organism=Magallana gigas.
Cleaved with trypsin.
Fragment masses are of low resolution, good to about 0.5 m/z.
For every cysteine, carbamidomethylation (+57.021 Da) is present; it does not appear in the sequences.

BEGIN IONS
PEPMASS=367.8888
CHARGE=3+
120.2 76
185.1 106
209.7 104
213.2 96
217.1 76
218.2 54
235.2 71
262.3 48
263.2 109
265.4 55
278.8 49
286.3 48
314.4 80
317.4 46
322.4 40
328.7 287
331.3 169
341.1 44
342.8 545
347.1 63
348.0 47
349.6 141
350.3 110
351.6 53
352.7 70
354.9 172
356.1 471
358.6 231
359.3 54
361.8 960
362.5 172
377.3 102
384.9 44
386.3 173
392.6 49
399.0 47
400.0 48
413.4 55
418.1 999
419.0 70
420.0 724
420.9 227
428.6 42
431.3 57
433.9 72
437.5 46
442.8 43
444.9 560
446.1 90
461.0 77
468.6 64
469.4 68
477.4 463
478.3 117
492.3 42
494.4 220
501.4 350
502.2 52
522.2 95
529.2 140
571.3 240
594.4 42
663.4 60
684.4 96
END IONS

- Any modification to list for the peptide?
  No, nothing to report.

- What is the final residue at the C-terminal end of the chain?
  Lysine, K.

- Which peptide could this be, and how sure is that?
  1) KVLDDLSIAK, almost certain

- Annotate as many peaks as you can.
  y4 at 418.1, precursor-H2O(3+) at 361.8, b6(2+) at 342.8, b5 at 571.3, b7(2+) at 386.3, y3 at 331.3, y4(2+) at 209.7, b7-H2O(2+) at 377.3, b6 at 684.4, y4+i at 419.0, b5(2+) at 286.3, b8(2+) at 442.8